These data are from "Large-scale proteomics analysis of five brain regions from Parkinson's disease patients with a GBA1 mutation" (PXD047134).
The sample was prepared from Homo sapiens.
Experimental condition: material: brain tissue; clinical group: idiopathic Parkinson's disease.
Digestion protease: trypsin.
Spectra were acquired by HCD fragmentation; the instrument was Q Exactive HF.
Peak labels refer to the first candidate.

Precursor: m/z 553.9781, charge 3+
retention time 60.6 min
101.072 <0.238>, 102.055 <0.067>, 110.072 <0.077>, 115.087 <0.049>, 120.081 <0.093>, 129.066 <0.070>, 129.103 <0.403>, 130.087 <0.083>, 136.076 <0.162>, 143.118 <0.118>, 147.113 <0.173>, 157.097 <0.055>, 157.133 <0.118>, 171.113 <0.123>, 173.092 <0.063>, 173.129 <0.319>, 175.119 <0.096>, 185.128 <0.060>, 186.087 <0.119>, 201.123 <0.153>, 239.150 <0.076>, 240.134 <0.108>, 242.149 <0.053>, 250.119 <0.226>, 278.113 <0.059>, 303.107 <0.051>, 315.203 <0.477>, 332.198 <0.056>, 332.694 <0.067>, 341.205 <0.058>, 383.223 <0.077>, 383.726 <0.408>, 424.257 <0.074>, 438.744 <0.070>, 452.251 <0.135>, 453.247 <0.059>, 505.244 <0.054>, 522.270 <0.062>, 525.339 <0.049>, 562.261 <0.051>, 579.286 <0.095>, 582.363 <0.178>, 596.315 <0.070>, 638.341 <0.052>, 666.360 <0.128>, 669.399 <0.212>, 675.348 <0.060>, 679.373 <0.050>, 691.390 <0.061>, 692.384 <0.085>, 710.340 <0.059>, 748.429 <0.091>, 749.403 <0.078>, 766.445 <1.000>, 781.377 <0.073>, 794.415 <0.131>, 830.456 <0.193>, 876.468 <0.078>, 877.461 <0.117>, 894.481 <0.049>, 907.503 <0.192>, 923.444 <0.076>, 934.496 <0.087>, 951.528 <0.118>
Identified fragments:
* 101.072 = a1
* 120.081 = b2-H2O^2
* 129.103 = y1-H2O
* 130.087 = y1-NH3
* 143.118 = internal GL-CO
* 147.113 = y1
* 171.113 = internal GL
* 186.087 = internal QG
* 201.123 = y2-NH3
* 239.150 = b2-H2O
* 240.134 = b2-NH3
* 315.203 = y3
* 383.726 = y8^2
* 452.251 = internal PSGPL
* 453.247 = internal PQGLG
* 522.270 = b5-NH3
* 525.339 = y5
* 579.286 = b6-NH3
* 582.363 = y6
* 596.315 = b6
* 669.399 = y7
* 691.390 = b7-H2O
* 748.429 = y8-H2O
* 766.445 = y8
* 876.468 = b9-H2O
* 877.461 = b9-NH3
* 894.481 = b9
* 934.496 = y10-NH3
* 951.528 = y10
Suggested sequence: QKGPQGLGQPSGPLPAK
ID confidence: 99%
Competing matches: -
Modifications: none
Elemental formula: C73H122N22O22
Calculated mass: 1658.9104 Da
Precursor error: +1.2 ppm
Intensity explained: 61%
Bond coverage: 8 of 16
Neutral mass: 1658.912 Da
Residues whose order the peaks leave open: Q1-G6, G8-Q9, P13-L14, P15-A16